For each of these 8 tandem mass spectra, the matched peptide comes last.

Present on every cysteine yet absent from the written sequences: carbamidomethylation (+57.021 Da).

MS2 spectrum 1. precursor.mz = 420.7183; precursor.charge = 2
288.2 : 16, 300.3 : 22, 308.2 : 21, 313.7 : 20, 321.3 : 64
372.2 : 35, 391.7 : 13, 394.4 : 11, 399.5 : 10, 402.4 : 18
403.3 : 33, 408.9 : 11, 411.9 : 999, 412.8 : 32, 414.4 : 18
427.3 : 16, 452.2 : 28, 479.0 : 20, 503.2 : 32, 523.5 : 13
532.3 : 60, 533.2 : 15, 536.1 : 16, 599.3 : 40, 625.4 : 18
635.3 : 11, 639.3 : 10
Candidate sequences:
1. QIFMSSK, probability 95%
Peak assignments: y5^2 (300.3); y3 (321.3); b3-17 (372.2); prec-18^2 (411.9); y4 (452.2); b4-17 (503.2); y5 (599.3)

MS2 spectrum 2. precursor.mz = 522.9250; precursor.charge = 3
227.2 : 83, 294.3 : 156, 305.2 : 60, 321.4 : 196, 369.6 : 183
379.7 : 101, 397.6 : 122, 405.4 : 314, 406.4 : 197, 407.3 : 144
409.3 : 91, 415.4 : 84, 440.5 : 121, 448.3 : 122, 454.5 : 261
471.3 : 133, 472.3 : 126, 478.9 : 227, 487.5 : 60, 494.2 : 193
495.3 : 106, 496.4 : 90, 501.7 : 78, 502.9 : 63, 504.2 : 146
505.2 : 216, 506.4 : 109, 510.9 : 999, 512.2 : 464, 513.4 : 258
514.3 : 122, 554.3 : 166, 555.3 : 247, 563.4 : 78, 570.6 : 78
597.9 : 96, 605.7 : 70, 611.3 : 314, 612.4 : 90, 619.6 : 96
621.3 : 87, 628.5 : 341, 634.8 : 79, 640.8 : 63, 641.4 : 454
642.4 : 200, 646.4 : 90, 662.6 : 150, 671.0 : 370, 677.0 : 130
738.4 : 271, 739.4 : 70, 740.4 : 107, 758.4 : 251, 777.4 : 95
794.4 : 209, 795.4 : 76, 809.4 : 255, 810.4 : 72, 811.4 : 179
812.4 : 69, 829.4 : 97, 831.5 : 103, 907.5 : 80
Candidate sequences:
1. HNFLPEAFTTDFK, probability 99%
Peak assignments: y2 (294.3); b5^2 (305.2); y6^2 (379.7); b7^2 (405.4); y3 (409.3); y7^2 (415.4); b8^2 (478.9); b4 (512.2); y5 (611.3); y5 13C (612.4); b11-18^2 (628.5); b6 (738.4); b6 13C (739.4); y6 (758.4); b7 (809.4); b7 13C (810.4); y7 (829.4)

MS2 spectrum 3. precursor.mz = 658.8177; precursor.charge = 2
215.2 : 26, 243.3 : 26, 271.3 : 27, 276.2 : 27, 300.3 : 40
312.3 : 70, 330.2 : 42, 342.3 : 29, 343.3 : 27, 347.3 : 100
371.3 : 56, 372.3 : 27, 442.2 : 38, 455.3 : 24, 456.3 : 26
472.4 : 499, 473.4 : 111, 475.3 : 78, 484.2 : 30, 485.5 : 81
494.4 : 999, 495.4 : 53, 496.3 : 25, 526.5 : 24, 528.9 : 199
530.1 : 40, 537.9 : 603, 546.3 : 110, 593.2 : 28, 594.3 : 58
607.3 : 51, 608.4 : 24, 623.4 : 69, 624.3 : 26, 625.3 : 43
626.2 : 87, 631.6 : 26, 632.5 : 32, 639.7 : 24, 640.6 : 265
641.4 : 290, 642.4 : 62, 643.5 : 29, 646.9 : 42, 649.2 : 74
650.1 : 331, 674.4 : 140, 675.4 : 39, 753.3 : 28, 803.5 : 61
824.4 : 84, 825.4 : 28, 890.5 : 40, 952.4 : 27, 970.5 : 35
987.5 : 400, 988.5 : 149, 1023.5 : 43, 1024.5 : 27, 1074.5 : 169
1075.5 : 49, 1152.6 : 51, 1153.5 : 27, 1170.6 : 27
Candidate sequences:
1. ELSPSEQAQAEK, probability 99%
Peak assignments: a2 (215.2); b2 (243.3); y2 (276.2); b3-18 (312.3); y3 (347.3); y4 (475.3); y9-18^2 (485.5); y9^2 (494.4); y10-18^2 (528.9); y10^2 (537.9); y5 (546.3); y11^2 (594.3); b6-18 (625.3); prec-18^2 (650.1); y6 (674.4); y6 13C (675.4); b7-18 (753.3); y7 (803.5); b8-18 (824.4); y8 (890.5); b9-18 (952.4); y9 (987.5); y9 13C (988.5); b10-18 (1023.5); y10 (1074.5); y10 13C (1075.5); b11-18 (1152.6); b11 (1170.6)

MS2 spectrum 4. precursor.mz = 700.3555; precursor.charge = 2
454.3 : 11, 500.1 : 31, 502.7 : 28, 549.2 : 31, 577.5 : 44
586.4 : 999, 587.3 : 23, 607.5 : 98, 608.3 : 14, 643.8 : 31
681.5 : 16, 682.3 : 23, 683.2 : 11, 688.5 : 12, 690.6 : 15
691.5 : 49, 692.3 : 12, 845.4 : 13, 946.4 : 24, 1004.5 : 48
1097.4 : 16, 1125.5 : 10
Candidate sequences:
1. IDPGATNDELVQK, probability 90%
Peak assignments: y11-18^2 (577.5); y11^2 (586.4); y12^2 (643.8); prec-18^2 (691.5); y8 (946.4); b11 (1125.5)

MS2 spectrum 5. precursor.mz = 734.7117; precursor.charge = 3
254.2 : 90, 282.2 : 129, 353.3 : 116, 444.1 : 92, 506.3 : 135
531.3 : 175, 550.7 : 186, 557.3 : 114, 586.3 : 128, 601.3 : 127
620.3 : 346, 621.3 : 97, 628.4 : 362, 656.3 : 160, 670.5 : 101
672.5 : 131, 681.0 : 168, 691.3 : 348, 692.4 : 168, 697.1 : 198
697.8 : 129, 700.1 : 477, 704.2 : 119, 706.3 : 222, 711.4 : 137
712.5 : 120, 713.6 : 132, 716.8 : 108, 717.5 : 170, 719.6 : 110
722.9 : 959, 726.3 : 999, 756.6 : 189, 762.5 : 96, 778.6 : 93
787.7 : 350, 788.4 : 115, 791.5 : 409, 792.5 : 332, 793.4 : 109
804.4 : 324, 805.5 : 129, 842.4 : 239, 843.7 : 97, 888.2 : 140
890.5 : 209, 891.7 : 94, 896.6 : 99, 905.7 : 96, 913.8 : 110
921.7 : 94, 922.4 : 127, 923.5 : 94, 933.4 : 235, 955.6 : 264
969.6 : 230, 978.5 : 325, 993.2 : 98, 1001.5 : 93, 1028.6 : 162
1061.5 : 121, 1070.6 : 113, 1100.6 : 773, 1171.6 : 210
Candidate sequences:
1. ISSLEAQLLDAQELANEETK, probability 99%
Peak assignments: y4 (506.3); y9^2 (531.3); b6 (601.3); y5 (620.3); y5 13C (621.3); y12^2 (681.0); y6 (691.3); y6 13C (692.4); b13^2 (700.1); b7-18 (711.4); b14^2 (756.6); y7 (804.4); y7 13C (805.5); b8 (842.4); b17^2 (913.8); y8 (933.4); b9 (955.6); y18^2 (1001.5); b19^2 (1028.6); y9 (1061.5); b10 (1070.6)

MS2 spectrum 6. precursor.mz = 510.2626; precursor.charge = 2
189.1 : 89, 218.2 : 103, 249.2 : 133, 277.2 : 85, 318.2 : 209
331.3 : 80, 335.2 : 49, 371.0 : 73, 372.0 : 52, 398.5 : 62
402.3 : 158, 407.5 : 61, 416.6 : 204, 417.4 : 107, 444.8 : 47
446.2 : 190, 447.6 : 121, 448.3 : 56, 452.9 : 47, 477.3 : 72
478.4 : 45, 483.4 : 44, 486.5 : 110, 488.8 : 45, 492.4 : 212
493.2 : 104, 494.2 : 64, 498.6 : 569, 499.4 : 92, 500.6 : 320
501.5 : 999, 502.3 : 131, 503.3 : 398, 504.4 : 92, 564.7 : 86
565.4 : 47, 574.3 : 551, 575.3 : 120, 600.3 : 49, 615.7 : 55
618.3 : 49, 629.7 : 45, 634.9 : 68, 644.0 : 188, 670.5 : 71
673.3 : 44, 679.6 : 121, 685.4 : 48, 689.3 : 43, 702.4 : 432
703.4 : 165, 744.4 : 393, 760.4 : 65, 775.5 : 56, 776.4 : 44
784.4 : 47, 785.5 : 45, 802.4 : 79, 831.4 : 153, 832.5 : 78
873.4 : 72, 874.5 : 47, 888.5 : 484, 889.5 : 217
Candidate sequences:
1. MGEQATALAK, probability 99%
Peak assignments: b2 (189.1); y2 (218.2); b3 (318.2); y3 (331.3); y4 (402.3); y9^2 (444.8); b4 (446.2); prec-18^2 (501.5); y5 (503.3); y5 13C (504.4); y6 (574.3); y6 13C (575.3); b6-18 (600.3); b6 (618.3); y7-17 (685.4); b7 (689.3); y7 (702.4); y7 13C (703.4); b8-18 (784.4); b8 (802.4); y8 (831.4); y8 13C (832.5); b9 (873.4); b9 13C (874.5); y9 (888.5); y9 13C (889.5)

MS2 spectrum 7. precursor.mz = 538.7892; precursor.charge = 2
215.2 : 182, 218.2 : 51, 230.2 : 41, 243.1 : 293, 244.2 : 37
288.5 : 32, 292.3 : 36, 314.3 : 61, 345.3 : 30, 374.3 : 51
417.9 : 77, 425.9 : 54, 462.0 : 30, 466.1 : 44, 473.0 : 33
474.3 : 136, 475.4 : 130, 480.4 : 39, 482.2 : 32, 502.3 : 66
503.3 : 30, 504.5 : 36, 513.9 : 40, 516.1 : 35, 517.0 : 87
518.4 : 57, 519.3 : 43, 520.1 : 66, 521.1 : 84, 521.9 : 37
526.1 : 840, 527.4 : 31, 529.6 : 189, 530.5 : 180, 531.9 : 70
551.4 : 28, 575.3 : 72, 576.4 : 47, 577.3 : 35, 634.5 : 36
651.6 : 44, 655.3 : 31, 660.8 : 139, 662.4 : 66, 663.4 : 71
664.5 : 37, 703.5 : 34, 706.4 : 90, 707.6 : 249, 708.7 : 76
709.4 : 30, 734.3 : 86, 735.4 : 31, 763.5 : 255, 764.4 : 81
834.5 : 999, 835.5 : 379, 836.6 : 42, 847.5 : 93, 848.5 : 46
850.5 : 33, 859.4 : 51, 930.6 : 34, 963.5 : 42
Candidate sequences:
1. IEAGGFQGVAK, probability 99%
Peak assignments: a2 (215.2); y2 (218.2); b2 (243.1); b3 (314.3); y4 (374.3); y5 (502.3); y5 13C (503.3); b6 (575.3); b7 (703.5); y7 (706.4); y8 (763.5); y8 13C (764.4); y9 (834.5); y9 13C (835.5); b9 (859.4); b10 (930.6); y10 (963.5)

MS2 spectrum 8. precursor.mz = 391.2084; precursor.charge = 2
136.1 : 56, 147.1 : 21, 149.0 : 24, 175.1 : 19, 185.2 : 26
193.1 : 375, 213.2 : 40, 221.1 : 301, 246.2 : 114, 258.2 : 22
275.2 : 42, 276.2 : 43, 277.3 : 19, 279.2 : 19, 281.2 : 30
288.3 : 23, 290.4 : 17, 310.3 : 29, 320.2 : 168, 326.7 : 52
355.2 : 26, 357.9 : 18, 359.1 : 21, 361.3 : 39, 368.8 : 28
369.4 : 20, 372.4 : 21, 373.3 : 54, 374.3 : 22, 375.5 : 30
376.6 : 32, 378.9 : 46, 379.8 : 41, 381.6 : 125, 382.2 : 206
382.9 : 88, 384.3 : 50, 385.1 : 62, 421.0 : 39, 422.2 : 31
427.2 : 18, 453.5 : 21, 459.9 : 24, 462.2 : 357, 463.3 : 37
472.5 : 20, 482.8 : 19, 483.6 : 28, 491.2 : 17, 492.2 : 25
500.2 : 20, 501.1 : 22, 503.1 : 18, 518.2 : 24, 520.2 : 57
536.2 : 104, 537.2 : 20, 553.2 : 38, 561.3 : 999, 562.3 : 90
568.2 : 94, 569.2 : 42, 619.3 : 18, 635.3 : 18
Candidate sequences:
1. GYVTDVK, probability 99%
Peak assignments: immonium Y (136.1); y1 (147.1); a2 (193.1); b2 (221.1); y2 (246.2); b3 (320.2); prec-18^2 (382.2); y4 (462.2); y4 13C (463.3); b5-18 (518.2); b5 (536.2); b5 13C (537.2); y5 (561.3); y5 13C (562.3); b6 (635.3)

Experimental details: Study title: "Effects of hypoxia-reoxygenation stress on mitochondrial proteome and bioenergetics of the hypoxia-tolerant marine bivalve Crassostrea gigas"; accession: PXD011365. Origin (species): Magallana gigas. Digested with trypsin. MS2 resolution: low (0.5 m/z tolerance).